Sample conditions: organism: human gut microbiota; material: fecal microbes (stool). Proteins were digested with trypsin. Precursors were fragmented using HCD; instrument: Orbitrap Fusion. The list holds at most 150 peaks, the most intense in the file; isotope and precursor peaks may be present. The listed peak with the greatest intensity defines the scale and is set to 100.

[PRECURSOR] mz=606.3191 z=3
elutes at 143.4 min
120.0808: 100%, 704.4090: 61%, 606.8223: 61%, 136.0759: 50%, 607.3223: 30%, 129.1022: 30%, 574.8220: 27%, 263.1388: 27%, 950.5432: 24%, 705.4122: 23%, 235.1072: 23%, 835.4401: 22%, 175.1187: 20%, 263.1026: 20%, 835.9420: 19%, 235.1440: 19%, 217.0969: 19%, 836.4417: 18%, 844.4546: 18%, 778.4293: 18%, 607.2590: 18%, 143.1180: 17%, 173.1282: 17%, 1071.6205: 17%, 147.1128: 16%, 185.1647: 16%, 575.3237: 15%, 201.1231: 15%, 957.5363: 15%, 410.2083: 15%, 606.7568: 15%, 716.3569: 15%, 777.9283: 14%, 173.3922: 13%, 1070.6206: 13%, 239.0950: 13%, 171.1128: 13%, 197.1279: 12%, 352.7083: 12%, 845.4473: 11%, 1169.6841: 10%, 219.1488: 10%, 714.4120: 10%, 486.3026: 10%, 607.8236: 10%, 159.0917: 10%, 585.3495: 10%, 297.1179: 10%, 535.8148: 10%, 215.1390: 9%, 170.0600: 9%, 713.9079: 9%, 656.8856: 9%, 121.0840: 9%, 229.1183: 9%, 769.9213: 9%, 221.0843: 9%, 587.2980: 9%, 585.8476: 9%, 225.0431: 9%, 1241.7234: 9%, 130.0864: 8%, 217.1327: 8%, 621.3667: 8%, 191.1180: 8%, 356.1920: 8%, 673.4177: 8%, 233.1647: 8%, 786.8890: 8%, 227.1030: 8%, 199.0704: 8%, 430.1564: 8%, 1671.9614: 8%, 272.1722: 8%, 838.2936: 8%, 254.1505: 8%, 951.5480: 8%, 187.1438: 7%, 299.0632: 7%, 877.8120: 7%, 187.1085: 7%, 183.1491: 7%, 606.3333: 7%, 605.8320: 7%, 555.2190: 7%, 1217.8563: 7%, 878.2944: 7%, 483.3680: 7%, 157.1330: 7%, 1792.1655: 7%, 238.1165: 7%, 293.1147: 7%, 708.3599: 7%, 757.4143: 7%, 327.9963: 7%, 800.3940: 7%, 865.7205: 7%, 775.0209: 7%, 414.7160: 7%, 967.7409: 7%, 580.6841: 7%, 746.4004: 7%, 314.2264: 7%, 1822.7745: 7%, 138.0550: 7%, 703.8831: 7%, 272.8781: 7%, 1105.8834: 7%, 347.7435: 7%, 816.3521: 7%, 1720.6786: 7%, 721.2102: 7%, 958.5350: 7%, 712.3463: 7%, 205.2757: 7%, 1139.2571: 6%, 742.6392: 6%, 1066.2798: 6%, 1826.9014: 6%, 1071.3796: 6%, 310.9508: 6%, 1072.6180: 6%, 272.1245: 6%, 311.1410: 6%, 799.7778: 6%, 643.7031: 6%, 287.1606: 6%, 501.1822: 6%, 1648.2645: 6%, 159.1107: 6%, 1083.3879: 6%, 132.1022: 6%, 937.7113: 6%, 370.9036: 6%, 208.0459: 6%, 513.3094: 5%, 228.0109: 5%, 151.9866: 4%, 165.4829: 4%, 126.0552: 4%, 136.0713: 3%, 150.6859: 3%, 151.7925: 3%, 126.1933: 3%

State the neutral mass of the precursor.
1815.935 Da, which is the difference m/z − 1.00728 multiplied by 3.

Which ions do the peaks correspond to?
m/z 120.0808: Imm-F
m/z 121.0840: Imm-F isotope
m/z 129.1022: y1-H2O
m/z 130.0864: y1-NH3
m/z 147.1128: y1
m/z 235.1072: a2
m/z 235.1440: y4-NH3++
m/z 263.1026: b2
m/z 356.1920: int. NAAV
m/z 430.1564: int. DENA
m/z 486.3026: y4
m/z 535.8148: y9++
m/z 585.3495: y10++
m/z 585.8476: y10++ isotope
m/z 716.3569: y6
m/z 777.9283: y14++
m/z 778.4293: y14++ isotope
m/z 835.4401: y15++
m/z 835.9420: y15++ isotope
m/z 836.4417: y15++ 2nd isotope
m/z 844.4546: y7
m/z 957.5363: y8
m/z 958.5350: y8 isotope
m/z 1070.6206: y9
m/z 1071.6205: y9 isotope
m/z 1072.6180: y9 2nd isotope
m/z 1169.6841: y10

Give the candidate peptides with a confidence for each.
FDENAAVIIKDDKNPK
Match probability: 0.99

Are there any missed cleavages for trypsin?
2, on the C-terminal side of K10 and K13.